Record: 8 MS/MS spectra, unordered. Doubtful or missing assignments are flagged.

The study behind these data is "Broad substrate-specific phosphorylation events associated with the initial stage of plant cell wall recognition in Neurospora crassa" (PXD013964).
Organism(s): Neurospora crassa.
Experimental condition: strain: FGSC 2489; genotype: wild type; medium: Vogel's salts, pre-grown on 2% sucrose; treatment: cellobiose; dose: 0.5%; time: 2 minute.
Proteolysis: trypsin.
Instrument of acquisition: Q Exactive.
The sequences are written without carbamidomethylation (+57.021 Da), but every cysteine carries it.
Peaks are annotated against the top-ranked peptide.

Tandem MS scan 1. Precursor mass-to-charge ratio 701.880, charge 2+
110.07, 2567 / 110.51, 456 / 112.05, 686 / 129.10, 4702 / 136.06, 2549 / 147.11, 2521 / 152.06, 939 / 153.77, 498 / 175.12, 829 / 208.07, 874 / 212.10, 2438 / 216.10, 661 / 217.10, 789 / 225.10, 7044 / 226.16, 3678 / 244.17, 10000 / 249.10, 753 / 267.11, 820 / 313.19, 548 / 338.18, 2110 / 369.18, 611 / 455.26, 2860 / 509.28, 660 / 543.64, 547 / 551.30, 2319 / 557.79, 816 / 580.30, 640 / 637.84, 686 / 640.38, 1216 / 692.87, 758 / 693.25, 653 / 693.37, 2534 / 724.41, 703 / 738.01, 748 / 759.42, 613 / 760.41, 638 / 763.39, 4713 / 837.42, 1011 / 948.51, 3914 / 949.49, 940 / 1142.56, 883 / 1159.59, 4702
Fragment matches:
y1: 147.11
y2: 244.17
y4: 455.26
y6: 640.38
b2: 225.10
b3: 338.18
b5: 551.30
b7: 763.39
b9: 948.51
b11: 1159.59
b11++: 580.30
y1-H2O: 129.10
y2-H2O: 226.16
b11-NH3: 1142.56
prec-H2O++: 692.87
prec-NH3++: 693.37
internal PN: 212.10
imm. H: 110.07
Likeliest peptide: SHLGRPDGKPNPK
Confidence: 0.99
Molecular formula: C60H99N21O18 | Species: Neurospora crassa

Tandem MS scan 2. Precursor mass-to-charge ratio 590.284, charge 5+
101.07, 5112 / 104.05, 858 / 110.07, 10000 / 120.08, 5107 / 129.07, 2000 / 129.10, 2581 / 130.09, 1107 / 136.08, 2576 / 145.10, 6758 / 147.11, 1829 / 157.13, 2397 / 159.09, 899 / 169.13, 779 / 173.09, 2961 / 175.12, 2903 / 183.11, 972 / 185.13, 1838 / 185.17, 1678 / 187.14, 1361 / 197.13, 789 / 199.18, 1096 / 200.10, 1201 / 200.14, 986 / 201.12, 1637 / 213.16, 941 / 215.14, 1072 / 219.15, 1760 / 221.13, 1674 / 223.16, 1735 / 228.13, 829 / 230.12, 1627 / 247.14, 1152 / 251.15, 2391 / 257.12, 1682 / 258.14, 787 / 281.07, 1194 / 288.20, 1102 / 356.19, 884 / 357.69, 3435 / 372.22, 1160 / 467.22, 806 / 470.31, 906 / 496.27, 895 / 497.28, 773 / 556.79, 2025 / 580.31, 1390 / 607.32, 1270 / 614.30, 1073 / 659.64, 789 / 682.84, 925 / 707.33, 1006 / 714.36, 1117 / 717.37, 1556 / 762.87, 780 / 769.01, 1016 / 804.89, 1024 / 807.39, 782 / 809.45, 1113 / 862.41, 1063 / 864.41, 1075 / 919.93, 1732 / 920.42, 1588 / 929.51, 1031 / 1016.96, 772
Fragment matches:
y1: 175.12
y3+++: 130.09
y5: 714.36
y5++: 357.69
y9++: 556.79
y10++: 614.30
y11++: 682.84
y13++: 804.89
y14++: 862.41
y15++: 919.93
y17++: 1016.96
y18+++: 707.33
y20+++: 769.01
b2: 173.09
b3: 230.12
a2: 145.10
internal AG: 129.07
internal IA-CO: 157.13
internal IA: 185.13
internal VI-CO: 185.17
internal AQ: 200.10
internal QV-CO: 200.14
internal VI: 213.16
internal IH-CO: 223.16
internal QV: 228.13
internal IH: 251.15
internal GAQ: 257.12
internal GAQV: 356.19
imm. Q: 101.07
imm. M: 104.05
imm. H: 110.07
imm. Y: 136.08
Likeliest peptide: TAGAQVIANSGHDDMIHDAVLDYYGRR with an M+2 precursor
Confidence: 0.65
Lower-ranked matches: TAGAQVIAN[Deamidated]SGHDDMIHDAVLDYYGRR with an M+1 precursor (prob. 0.25); TAGAQ[Deamidated]VIANSGHDDMIHDAVLDYYGRR with an M+1 precursor (prob. 0.10)
Species: Neurospora crassa

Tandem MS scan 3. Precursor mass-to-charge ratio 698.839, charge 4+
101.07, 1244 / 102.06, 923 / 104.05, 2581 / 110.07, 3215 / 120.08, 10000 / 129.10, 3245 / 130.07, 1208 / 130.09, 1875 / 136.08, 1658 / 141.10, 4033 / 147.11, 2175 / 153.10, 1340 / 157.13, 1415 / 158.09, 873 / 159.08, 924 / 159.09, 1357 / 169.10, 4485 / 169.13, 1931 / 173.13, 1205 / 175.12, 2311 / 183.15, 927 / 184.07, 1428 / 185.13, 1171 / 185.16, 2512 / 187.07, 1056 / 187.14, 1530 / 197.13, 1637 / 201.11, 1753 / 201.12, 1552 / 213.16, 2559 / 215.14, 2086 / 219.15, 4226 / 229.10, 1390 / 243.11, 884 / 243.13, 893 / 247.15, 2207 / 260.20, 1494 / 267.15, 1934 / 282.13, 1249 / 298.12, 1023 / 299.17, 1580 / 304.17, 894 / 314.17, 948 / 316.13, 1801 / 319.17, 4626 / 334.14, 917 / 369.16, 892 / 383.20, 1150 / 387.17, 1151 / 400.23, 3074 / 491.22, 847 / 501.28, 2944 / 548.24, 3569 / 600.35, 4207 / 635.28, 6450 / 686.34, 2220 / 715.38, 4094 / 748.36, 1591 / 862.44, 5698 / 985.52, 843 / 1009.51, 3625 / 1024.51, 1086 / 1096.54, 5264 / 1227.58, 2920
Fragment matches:
y1: 175.12
y3: 319.17
y5: 491.22
y6: 548.24
y7: 635.28
b2: 247.15
b3: 304.17
b7: 748.36
y1-NH3: 158.09
a2: 219.15
internal FGE-H2O: 316.13
internal FGE: 334.14
imm. E: 102.06
imm. H: 110.07
imm. F: 120.08
imm. W: 159.09
Likeliest peptide: VFGELSDLSAVHGGSPWGSGTLSGGDGSR with an M+3 precursor
Confidence: 0.90
Molecular formula: C119H181N35O43 | Species: Neurospora crassa

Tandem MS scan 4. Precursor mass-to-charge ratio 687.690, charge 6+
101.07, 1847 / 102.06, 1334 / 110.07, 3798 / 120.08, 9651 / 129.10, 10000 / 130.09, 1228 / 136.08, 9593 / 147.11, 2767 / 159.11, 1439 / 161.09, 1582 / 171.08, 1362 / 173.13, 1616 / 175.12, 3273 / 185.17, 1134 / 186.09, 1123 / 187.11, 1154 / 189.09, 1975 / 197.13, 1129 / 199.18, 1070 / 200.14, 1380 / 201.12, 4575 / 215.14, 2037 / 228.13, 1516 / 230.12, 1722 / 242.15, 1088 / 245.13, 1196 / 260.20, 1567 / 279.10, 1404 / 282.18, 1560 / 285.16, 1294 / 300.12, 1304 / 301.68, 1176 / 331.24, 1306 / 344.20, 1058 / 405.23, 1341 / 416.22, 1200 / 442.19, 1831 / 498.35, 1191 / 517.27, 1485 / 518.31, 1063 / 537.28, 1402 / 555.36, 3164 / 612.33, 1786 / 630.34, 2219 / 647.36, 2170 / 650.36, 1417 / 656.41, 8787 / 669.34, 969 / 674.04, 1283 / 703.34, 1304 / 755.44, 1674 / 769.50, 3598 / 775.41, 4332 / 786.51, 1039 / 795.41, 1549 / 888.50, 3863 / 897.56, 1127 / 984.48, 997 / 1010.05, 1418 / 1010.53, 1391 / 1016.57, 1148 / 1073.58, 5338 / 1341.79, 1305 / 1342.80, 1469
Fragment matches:
y1: 147.11
y2: 260.20
y3: 331.24
y8: 786.51
y20++: 1010.05
b4: 416.22
b5: 517.27
b6: 630.34
y1-H2O: 129.10
y1-NH3: 130.09
y8-NH3: 769.50
b6-H2O: 612.33
internal AVA: 242.15
internal VFP: 344.20
imm. Q: 101.07
imm. E: 102.06
imm. H: 110.07
imm. F: 120.08
imm. Y: 136.08
Likeliest peptide: TGKETLYDLEDKIN[Deamidated]FSVFPGHQGGPHNHTITALAVALK with an M+1 precursor
Confidence: 0.35
Lower-ranked matches: TGKETLYDLEDKINFSVFPGHQGGPHNHTITALAVALK with an M+2 precursor (prob. 0.10); TGKETLYDLEDKINFSVFPGHQGGPHN[Deamidated]HTITALAVALK with an M+1 precursor (prob. 0.10)

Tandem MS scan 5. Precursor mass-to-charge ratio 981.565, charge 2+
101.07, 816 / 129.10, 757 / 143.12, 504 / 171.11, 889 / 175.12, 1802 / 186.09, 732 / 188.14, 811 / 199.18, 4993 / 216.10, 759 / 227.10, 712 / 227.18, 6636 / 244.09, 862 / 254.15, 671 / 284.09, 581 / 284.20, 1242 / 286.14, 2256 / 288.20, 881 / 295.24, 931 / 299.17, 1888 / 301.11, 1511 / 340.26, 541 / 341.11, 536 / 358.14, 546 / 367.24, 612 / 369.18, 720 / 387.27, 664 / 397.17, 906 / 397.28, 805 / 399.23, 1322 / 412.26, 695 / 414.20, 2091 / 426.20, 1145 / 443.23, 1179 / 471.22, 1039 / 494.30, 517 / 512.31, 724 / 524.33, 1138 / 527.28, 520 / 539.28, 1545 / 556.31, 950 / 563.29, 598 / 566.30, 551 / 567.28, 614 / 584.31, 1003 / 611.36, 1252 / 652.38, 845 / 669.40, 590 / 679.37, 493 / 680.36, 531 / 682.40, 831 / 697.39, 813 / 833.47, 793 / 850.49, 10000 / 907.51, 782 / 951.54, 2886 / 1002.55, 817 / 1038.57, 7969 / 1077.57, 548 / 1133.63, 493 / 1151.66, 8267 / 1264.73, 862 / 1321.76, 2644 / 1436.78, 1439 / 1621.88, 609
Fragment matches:
y1: 175.12
y2: 288.20
y3: 387.27
y4: 524.33
y5: 611.36
y6: 682.40
y8: 850.49
y9: 951.54
y10: 1038.57
y11: 1151.66
y12: 1264.73
y13: 1321.76
y14: 1436.78
y16: 1621.88
b2: 227.18
b3: 340.26
b4: 397.28
b7: 697.39
y8-NH3: 833.47
y11-H2O: 1133.63
y13-H2O++: 652.38
b7-H2O: 679.37
b7-NH3: 680.36
a2: 199.18
a7: 669.40
internal IG-CO: 143.12
internal IG: 171.11
internal GQ: 186.09
internal QD-CO: 216.10
internal QD: 244.09
internal LIG: 284.20
internal DGI: 286.14
internal IGQ: 299.17
internal GQD: 301.11
internal GQDG: 358.14
internal DGIL: 399.23
internal LIGQ: 412.26
internal IGQD: 414.20
imm. Q: 101.07
Likeliest peptide: LLIGQDGILSTPAASHVIR with an M+1 precursor
Confidence: 0.99
Molecular formula: C87H149N25O26 | Species: Neurospora crassa

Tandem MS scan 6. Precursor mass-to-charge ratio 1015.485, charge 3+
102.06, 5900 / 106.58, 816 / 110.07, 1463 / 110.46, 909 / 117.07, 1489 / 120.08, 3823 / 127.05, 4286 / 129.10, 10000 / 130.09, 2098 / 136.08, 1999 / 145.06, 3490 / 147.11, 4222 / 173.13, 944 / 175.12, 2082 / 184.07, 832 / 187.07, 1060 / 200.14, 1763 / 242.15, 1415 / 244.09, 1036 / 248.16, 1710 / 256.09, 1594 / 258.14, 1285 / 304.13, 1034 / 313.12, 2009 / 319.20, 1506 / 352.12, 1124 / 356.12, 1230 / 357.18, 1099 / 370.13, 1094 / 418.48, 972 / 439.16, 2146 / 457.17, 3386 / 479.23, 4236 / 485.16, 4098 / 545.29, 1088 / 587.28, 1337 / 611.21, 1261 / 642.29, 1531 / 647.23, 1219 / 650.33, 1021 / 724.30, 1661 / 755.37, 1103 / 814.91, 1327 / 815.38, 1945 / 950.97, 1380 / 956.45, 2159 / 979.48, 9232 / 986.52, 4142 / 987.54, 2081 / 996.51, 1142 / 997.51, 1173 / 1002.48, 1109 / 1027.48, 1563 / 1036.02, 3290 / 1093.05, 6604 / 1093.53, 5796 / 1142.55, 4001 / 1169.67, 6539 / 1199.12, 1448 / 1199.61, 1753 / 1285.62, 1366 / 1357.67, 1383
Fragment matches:
y1: 147.11
y2: 248.16
y3: 319.20
y4: 479.23
y5: 642.29
y6: 755.37
y9: 956.45
y10: 1027.48
y15++: 815.38
y18++: 950.97
y19++: 979.48
y20++: 1036.02
y21++: 1093.53
y23++: 1199.61
y25++: 1285.62
y27++: 1357.67
b2: 145.06
b8: 647.23
y1-H2O: 129.10
y1-NH3: 130.09
b2-H2O: 127.05
b3-H2O: 256.09
b4-H2O: 313.12
b5-H2O: 370.13
b6-H2O: 457.17
a2: 117.07
internal EG: 187.07
internal IAG: 242.15
internal EGG: 244.09
internal IGS: 258.14
imm. E: 102.06
imm. Y: 136.08
Likeliest peptide: GSEGGSGDIVN[Deamidated]IGSIAGREPYAGGSIYCATK
Confidence: 0.90
Lower-ranked matches: GSEGGSGDIVNIGSIAGREPYAGGSIYCATK with an M+1 precursor (prob. 0.10)
Molecular formula: C128H202N36O48S | Species: Neurospora crassa

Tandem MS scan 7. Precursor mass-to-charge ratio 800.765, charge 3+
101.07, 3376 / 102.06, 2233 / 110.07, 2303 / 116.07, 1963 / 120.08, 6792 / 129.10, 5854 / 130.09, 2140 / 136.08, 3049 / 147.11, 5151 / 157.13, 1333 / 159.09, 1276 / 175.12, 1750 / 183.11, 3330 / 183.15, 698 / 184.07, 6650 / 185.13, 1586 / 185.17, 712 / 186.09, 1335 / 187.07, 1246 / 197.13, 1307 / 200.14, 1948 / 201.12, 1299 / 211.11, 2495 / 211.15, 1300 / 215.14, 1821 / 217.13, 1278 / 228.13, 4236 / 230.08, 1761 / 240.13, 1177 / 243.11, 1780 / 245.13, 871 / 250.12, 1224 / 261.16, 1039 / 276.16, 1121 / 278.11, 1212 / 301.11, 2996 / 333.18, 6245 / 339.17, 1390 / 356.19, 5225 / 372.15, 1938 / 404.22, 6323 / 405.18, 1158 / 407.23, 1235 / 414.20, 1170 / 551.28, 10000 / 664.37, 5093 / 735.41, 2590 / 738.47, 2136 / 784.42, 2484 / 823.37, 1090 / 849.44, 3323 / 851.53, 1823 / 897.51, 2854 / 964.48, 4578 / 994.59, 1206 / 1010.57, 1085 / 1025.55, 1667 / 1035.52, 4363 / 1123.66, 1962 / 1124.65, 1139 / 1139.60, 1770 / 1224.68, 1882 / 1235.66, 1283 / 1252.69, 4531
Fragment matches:
y1: 147.11
y2: 276.16
y3: 333.18
y4: 404.22
y5: 551.28
y6: 664.37
y7: 735.41
y8: 849.44
y9: 964.48
y10: 1035.52
b2: 228.13
b3: 356.19
b6: 738.47
b9: 1123.66
b10: 1252.69
y1-H2O: 129.10
y1-NH3: 130.09
b2-NH3: 211.11
b3-NH3: 339.17
b10-NH3: 1235.66
b18-H2O++: 1025.55
a2: 200.14
internal LA-CO: 157.13
internal LA: 185.13
internal NA: 186.09
internal AD: 187.07
internal DN: 230.08
internal NQ: 243.11
internal IF: 261.16
internal ADN: 301.11
internal FAGE: 405.18
internal LADN: 414.20
imm. Q: 101.07
imm. E: 102.06
imm. F: 120.08
Likeliest peptide: LNQILRIE[Methyl]EELADNAIFAGEK
Confidence: 0.75
Lower-ranked matches: LNQILRIEE[Methyl]ELADNAIFAGEK (prob. 0.10)
Species: Neurospora crassa

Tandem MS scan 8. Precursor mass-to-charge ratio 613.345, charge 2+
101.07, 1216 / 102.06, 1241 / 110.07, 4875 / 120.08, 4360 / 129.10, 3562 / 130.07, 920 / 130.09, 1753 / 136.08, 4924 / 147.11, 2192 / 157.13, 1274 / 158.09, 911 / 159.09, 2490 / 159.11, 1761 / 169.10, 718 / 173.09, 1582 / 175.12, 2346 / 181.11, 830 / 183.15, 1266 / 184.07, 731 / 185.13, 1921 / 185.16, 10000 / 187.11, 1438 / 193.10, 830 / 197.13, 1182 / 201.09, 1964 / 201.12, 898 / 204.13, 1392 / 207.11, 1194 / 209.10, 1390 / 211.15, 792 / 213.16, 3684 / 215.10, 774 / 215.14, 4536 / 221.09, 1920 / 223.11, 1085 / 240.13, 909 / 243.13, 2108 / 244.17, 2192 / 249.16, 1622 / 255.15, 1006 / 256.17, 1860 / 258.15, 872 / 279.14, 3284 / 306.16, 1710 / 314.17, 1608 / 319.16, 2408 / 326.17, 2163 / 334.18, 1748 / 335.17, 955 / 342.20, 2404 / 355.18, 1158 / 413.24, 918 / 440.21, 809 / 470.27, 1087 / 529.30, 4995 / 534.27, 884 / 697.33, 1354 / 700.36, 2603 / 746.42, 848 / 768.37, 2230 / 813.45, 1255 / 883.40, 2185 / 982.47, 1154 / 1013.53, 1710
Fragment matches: none made
Likeliest peptide: no confident match